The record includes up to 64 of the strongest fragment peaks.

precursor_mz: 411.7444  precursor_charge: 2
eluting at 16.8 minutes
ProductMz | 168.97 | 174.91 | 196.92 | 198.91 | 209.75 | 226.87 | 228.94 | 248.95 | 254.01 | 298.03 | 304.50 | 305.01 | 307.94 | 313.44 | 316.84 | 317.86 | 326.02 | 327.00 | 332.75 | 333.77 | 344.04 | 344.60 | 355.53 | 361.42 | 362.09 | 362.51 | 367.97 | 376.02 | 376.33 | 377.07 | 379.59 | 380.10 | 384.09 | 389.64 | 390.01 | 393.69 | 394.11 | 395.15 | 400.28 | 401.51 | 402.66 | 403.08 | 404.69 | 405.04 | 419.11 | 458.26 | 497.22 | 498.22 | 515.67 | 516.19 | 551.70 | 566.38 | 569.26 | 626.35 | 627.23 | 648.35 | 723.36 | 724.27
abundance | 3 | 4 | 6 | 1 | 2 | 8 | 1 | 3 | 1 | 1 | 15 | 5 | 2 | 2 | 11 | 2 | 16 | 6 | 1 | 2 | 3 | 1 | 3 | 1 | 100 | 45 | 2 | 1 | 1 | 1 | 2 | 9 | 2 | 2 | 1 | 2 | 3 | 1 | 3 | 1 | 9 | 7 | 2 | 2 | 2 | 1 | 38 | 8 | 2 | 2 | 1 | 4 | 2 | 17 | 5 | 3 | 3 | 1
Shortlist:
- VPEPPKR - 95%
Mass error: -2.1 ppm
Backbone bonds with an ion: 5 of 6
Residues the ladder does not order: P5-K6
Marked peaks:
y6²⁺ 362.09
y4 497.22
y5 626.35
b3 326.02
precursor-H2O²⁺ 402.66
y4 isotope 498.22
b2 196.92
y5 isotope 627.23
y1 174.91
y6 723.36
b6 648.35
a2 168.97
y3 400.28
y6 isotope 724.27

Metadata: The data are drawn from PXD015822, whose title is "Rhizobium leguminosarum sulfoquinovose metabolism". Organism(s): Rhizobium cf. leguminosarum. Experimental condition: material: whole cell lysate; treatment: sulfoquinovose. Peptides were produced with trypsin as the protease. Spectra from LTQ Orbitrap Elite, fragmentation method CID. Fragment masses are of low resolution, good to about 0.5 m/z.